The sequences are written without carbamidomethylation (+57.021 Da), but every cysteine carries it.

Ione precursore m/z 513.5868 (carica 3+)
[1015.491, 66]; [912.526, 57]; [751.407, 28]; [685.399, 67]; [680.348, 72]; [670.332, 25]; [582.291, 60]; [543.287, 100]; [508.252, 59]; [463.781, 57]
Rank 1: YNVFTSFHGPDVR (probable)
Error: +4.7 ppm | Measured neutral mass: 1537.739 Da | Order taken from the database: Y1-F4, T5-F7, G9-R13
Peak assignments: 508.252 (y9++); 543.287 (y5); 680.348 (y6); 1015.491 (y9)

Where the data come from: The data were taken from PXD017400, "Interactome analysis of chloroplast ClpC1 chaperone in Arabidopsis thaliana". The sample originates from Arabidopsis thaliana. Conditions of this sample: material: rosette leaf, StrepTactin affinity eluate. Peptides were produced with trypsin as the protease. MS used: Q Exactive.